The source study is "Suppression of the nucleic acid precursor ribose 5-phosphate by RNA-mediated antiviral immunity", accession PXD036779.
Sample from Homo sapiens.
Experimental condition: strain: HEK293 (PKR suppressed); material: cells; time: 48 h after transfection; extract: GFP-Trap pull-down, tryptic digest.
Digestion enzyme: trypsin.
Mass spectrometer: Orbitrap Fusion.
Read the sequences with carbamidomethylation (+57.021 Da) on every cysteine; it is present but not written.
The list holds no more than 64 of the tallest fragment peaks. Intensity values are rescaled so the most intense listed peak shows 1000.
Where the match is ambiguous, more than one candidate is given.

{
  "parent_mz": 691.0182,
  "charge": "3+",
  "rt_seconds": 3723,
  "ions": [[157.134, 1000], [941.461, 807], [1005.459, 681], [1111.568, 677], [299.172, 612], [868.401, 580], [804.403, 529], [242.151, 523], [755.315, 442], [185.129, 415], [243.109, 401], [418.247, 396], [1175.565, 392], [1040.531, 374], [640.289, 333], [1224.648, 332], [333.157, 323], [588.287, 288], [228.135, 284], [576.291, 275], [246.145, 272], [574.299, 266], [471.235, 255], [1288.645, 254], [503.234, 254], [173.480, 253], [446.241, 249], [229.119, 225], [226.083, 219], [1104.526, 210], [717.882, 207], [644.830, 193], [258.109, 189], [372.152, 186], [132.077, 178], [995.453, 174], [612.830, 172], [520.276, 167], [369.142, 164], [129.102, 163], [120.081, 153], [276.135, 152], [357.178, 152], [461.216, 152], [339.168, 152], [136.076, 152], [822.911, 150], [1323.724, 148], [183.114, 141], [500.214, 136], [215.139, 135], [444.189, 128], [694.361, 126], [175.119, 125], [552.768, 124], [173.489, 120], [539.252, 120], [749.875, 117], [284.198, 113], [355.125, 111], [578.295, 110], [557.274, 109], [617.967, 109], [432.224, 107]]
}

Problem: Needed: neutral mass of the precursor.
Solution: 2070.033 Da, found by subtracting 1.00728 from the m/z and multiplying the difference by 3.

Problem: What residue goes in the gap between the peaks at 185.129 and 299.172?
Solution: Measured gap 114.043 versus residue mass 114.043: a match to asparagine (N).

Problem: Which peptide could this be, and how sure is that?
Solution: ALNQEQVIAVHIDNGFM(+15.99)R (prob. 0.99)

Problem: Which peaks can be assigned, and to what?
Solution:
ion	m/z
immonium F	120.081
a2	157.134
y1	175.119
b2	185.129
int VIA	284.198
b3	299.172
int EQV-H2O	339.168
int EQV	357.178
int NQE	372.152
y8-CH4SO^2	471.235
int NQEQ	500.214
y8^2	503.234
b5-NH3	539.252
y9^2	552.768
y5-CH4SO	576.291
y10^2	588.287
y11-CH4SO^2	612.830
y5	640.289
y11^2	644.830
y12^2	694.361
y13-NH3^2	749.875
y6	755.315
y7-CH4SO	804.403
y14^2	822.911
y7	868.401
y8-CH4SO	941.461
y8	1005.459
y9-CH4SO	1040.531
y9	1104.526
y10-CH4SO	1111.568
y10	1175.565
y11-CH4SO	1224.648
y11	1288.645
y12-CH4SO	1323.724